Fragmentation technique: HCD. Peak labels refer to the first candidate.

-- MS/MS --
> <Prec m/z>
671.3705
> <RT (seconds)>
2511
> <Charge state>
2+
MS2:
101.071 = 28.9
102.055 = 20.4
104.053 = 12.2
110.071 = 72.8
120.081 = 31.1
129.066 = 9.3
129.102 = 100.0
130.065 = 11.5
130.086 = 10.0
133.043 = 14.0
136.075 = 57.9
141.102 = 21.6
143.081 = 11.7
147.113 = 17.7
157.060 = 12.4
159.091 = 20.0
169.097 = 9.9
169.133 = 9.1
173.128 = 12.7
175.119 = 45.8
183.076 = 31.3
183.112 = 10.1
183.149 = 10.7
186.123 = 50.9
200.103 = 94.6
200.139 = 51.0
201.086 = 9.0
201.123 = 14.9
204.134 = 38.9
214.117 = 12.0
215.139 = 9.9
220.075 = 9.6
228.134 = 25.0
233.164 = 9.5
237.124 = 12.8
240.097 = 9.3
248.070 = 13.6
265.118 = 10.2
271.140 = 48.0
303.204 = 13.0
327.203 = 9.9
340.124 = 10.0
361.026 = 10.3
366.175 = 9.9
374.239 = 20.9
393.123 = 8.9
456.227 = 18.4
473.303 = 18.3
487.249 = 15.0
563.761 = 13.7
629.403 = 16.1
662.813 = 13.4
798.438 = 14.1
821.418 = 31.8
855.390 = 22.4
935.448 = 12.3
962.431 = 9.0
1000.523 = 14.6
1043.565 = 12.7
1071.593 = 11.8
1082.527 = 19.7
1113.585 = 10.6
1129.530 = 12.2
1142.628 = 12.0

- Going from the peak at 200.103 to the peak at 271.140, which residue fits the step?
  For a gap of 71.037, the match is alanine (A), with residue mass 71.037.

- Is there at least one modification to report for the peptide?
  Nope.

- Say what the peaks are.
  * 147.113 = y1+
* 204.134 = y2+
* 303.204 = y3+
* 374.239 = y4+
* 473.303 = y5+
* 629.403 = y7+
* 1071.593 = y11+
* 1142.628 = y12+
* 200.103 = b2+
* 271.140 = b3+
* 129.102 = y1-H2O+
* 130.086 = y1-NH3+
* 186.123 = y2-H2O+
* 183.076 = b2-NH3+
* 228.134 = int(AVG)
* 327.203 = int(GVVA)
* 101.071 = imm Q
* 102.055 = imm E

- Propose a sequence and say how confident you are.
  AQAAEELGVVAVGK (prob. 99%)

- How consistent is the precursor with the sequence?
  The error is -2.6 ppm, given a calculated m/z of 671.3723.

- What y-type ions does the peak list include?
  y1, y2, y3, y4, y5, y7, y11 and y12.

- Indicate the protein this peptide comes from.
  Apolipoprotein B receptor (APOBR, Q0VD83), residues 41 to 54.